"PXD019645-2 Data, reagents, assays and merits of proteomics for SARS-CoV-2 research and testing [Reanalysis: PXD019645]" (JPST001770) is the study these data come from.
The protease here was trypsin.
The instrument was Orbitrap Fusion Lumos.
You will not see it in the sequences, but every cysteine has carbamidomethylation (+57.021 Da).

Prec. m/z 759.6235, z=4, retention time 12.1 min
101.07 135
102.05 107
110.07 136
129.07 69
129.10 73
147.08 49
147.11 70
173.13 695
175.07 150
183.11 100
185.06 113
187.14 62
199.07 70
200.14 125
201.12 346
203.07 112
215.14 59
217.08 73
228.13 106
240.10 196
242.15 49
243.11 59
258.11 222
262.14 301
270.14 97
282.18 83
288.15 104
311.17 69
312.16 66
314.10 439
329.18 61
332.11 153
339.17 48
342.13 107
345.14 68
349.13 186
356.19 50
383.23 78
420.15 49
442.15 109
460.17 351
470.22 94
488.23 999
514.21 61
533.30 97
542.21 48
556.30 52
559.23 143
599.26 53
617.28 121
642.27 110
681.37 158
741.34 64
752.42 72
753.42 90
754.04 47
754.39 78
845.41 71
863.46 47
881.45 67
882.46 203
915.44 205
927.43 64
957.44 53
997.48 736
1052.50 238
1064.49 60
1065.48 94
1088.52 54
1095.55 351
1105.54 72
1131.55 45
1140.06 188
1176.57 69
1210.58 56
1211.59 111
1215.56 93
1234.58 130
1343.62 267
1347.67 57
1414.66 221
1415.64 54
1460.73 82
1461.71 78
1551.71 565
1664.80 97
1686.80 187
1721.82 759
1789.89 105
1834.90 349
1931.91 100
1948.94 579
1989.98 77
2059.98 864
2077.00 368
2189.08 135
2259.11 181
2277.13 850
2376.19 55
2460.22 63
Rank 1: DSEQVTVSLQNLGIHAGAYHANLEPEDK
Confidence in the match: very strong
Modified residues: none | Monoisotopic mass: 3034.4632 Da | Precursor error: +0.6 ppm | Matched intensity: 76% | Bond coverage: 23 of 27 | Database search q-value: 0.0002 | Precursor neutral mass: 3034.465 Da | Order taken from the database: G17-A18, A21-L23, P25-E26
Assigned peaks: 101.07 (Q immonium); 102.05 (E immonium); 110.07 (H immonium); 129.07 (internal AG); 129.10 (y1-H2O); 147.11 (y1); 173.13 (internal VT-CO); 175.07 (a2); 183.11 (internal VT-H2O); 185.06 (b2-H2O); 199.07 (internal SE-H2O); 200.14 (internal QV-CO); 201.12 (internal VT); 203.07 (b2); 217.08 (internal SE); 228.13 (internal QV); 240.10 (internal EQ-H2O); 242.15 (internal LQ); 243.11 (internal QN); 258.11 (internal EQ); 262.14 (y2); 270.14 (internal TVS-H2O); 288.15 (internal TVS); 311.17 (internal QVT-H2O); 314.10 (b3-H2O); 329.18 (internal QVT); 332.11 (b3); 342.13 (internal PED); 345.14 (internal SEQ); 356.19 (internal LQN); 442.15 (b4-H2O); 460.17 (b4); 470.22 (y4-H2O); 488.23 (y4); 542.21 (b5-NH3); 559.23 (b5); 599.26 (y5-H2O); 617.28 (y5); 642.27 (b6-H2O); 741.34 (b7-H2O); 915.44 (y8); 1052.50 (y9); 1095.55 (y20++); 1215.56 (y10); 1343.62 (y12); 1414.66 (y13); 1460.73 (y27++); 1551.71 (y14); 1664.80 (y15); 1721.82 (y16); 1834.90 (y17); 1931.91 (y18-NH3); 1948.94 (y18); 2059.98 (y19-NH3); 2077.00 (y19); 2259.11 (y21-H2O); 2277.13 (y21); 2376.19 (y22); 2460.22 (y23-NH3)